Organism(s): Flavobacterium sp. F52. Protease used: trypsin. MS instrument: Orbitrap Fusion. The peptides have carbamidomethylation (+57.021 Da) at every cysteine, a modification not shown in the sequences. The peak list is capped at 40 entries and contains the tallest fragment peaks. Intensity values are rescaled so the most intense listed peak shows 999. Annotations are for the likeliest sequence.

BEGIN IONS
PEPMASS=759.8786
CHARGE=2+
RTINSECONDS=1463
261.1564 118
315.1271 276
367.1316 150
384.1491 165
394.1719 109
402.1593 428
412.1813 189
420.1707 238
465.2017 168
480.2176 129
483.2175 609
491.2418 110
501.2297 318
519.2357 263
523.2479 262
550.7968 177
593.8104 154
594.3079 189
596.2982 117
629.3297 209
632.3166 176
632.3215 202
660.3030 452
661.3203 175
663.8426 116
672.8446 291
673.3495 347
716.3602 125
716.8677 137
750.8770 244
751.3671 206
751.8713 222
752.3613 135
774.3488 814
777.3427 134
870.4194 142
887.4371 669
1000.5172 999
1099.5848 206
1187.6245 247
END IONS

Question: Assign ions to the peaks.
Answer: y2+ +NK (261.16); y4+ +DF (523.25); y5+ +H (660.30); y6+ +N (774.35); y7+ +L (887.44); y8+ +L (1000.52); y9+ +V (1099.58); y10++ +S (593.81); y11++ +A (629.33); y12++ +S (672.84); y13++ +S (716.36); b5+ (420.17); b6+ +V (519.24); b7+ +L (632.32); y12-H2O++ (663.84); b4-H2O+ (315.13); b5-H2O+ (402.16); b6-H2O+ (501.23); a6+ (491.24); parent-H2O++ (750.88); parent-NH3++ (751.37); NHD internal (367.13); LNHD internal (480.22); y10++ 13C (594.31); y12++ 13C (673.35); y13++ 13C (716.87); parent-NH3++ 13C (751.87)

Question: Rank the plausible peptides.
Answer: SSSASVLLNHDFNK (prob. 99%)

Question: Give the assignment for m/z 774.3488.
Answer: Peak at m/z 774.3488, assigned y6+: the last 6 residues (NHDFNK), charge 1+.